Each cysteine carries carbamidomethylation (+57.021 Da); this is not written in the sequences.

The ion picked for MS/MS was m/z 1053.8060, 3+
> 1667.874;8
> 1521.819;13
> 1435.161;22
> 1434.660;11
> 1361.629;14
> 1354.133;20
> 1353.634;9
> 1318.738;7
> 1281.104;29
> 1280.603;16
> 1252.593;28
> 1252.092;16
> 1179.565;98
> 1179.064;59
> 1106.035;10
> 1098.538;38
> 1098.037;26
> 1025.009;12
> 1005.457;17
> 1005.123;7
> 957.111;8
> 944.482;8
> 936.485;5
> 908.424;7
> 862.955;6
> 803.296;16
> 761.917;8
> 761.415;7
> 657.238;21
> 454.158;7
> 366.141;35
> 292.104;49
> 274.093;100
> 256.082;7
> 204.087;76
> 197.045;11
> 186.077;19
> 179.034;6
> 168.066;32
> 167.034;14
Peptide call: none found
Observed mass: 3158.396 Da

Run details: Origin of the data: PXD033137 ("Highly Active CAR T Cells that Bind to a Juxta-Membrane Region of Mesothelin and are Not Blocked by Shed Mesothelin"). Species sampled: Homo sapiens. Sample details: extract: anti-MSLN affinity-purified shed MSLN, trypsin digest; fraction: pooled fractions. The protease here was trypsin. Instrument used: Orbitrap Fusion.